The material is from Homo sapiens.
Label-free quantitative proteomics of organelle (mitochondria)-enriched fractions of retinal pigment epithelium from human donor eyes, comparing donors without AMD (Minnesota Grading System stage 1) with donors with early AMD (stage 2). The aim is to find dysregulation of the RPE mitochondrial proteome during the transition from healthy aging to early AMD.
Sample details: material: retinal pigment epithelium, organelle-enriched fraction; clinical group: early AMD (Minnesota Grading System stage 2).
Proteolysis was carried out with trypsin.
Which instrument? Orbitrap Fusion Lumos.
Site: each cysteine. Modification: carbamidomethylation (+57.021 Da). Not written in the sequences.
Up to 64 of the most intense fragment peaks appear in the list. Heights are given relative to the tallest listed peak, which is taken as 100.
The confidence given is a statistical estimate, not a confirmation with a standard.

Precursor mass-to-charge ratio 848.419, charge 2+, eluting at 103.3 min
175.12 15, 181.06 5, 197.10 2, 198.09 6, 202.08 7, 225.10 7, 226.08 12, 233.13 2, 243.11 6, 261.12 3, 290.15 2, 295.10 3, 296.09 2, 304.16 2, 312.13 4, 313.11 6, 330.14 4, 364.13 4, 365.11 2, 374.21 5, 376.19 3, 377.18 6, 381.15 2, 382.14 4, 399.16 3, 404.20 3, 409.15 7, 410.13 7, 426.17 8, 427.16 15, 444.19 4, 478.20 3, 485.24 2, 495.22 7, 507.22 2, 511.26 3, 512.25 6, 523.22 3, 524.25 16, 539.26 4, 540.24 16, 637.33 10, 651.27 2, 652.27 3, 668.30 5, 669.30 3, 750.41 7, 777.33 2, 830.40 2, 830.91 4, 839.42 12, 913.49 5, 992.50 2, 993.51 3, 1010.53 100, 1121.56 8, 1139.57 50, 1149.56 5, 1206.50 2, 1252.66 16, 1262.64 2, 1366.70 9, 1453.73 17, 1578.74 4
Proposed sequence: QNSNIEPYLIFSN(+0.98)R
Probability: 0.99
Other possibilities: nothing close
Modifications: deamidation on N13 | Elemental formula: C75H114N20O25 | Monoisotopic mass: 1694.8264 Da | Share of listed intensity explained: 77% | Bonds covered: 11 of 13 | Taxon: Homo sapiens | Precursor neutral mass: 1694.823 Da | Residues the ladder does not order: Q1-N2, P7-Y8
Peak annotations: y1 at 175.12 | int. NS at 202.08 | b2-H2O at 225.10 | b2-NH3 at 226.08 | int. PY-CO at 233.13 | b2 at 243.11 | int. PY at 261.12 | y2 at 290.15 | b3-H2O at 312.13 | b3-NH3 at 313.11 | b3 at 330.14 | int. PYL at 374.21 | y3 at 377.18 | b4-H2O at 426.17 | b4-NH3 at 427.16 | b4 at 444.19 | y4-NH3 at 507.22 | y4 at 524.25 | b5-H2O at 539.26 | b5-NH3 at 540.24 | y5 at 637.33 | b6-H2O at 668.30 | y6 at 750.41 | p-H2O++ at 839.42 | y8-NH3 at 993.51 | y8 at 1010.53 | y9-H2O at 1121.56 | y9 at 1139.57 | y10 at 1252.66 | y11 at 1366.70 | y12 at 1453.73